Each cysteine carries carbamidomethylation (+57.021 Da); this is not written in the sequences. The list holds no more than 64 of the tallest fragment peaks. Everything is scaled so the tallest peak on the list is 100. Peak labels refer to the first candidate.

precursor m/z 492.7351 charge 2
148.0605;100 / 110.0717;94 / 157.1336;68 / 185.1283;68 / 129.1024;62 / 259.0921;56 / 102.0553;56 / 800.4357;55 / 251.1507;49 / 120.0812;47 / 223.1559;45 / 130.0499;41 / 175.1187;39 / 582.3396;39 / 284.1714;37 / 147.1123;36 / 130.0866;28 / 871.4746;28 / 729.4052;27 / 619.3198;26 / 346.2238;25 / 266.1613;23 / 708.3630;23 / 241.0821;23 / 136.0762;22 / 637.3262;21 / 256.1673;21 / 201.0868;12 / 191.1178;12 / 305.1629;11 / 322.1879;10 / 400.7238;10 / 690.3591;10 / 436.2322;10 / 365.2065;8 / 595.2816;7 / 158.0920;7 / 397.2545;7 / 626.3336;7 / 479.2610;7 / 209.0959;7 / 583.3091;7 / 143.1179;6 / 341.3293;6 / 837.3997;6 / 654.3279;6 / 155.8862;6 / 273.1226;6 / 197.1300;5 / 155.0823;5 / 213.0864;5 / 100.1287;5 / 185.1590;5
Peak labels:
102.0553 imm(E)
110.0717 imm(H)
130.0499 y1-H2O
148.0605 y1
223.1559 a2
251.1507 b2
259.0921 y2-H2O
346.2238 b3-H2O
479.2610 b4
619.3198 b6-H2O
637.3262 b6
690.3591 b7-H2O
708.3630 b7
837.3997 b8
Putative IDs:
- HILDGTAEE | 98%
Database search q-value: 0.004 | Source protein: V-type proton ATPase 116 kDa subunit a 4 (ATP6V0A4, Q9HBG4) | Location: 832-840 | Observed mass: 983.456 Da | Residues whose order the peaks leave open: H1-I2, L3-D4, G5-T6
Likely interfering peptide: LAAFGQLHK, charge 2, m/z 492.78; its peaks: y1 147.1123, b2 185.1283, y2 284.1714, y3 397.2545, y6 729.4052, y7 800.4357, y8 871.4746

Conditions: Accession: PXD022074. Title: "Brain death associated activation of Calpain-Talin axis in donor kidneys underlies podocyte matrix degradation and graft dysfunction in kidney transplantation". Material from Homo sapiens was analysed. Sample details: run type: fraction series; material: kidney cortex biopsy, pooled; fraction: gel slice 08. The enzyme used for digestion was trypsin. The instrument was Q Exactive HF.